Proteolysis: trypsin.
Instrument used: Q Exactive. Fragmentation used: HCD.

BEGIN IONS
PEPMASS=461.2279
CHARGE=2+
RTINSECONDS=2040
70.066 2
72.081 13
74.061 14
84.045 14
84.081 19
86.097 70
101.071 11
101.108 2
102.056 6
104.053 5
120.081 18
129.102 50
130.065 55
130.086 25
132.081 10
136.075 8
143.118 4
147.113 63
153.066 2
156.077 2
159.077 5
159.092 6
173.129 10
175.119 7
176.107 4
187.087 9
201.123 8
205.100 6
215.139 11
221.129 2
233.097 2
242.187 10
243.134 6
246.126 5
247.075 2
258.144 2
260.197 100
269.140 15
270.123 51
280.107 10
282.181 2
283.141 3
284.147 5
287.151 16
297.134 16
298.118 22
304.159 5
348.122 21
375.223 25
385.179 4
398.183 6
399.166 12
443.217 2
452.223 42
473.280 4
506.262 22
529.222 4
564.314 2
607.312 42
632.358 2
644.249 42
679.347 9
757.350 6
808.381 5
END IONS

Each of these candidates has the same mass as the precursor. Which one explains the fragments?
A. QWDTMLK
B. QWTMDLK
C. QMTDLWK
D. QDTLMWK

QWTMDLK, choice B. How many b and y ions does each candidate match? 4 for A, 6 for B, 1 for C and 1 for D.

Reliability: high
Fragment annotation:
74.061 → immonium T
84.045 → immonium Q-NH3
84.081 → immonium K-NH3
86.097 → immonium L/I
101.071 → a1+
101.108 → immonium K
104.053 → immonium M
129.102 → y1-H2O+
130.086 → y1-NH3+
147.113 → y1+
159.092 → immonium W
205.100 → int(TM-CO)
233.097 → int(TM)
242.187 → y2-H2O+
247.075 → int(MD)
260.197 → y2+
287.151 → a2+
297.134 → b2-H2O+
298.118 → b2-NH3+
304.159 → y5++
348.122 → int(TMD)
375.223 → y3+
398.183 → b3-H2O+
399.166 → b3-NH3+
452.223 → prec-H2O++
506.262 → y4+
529.222 → b4-H2O+
607.312 → y5+
644.249 → b5-H2O+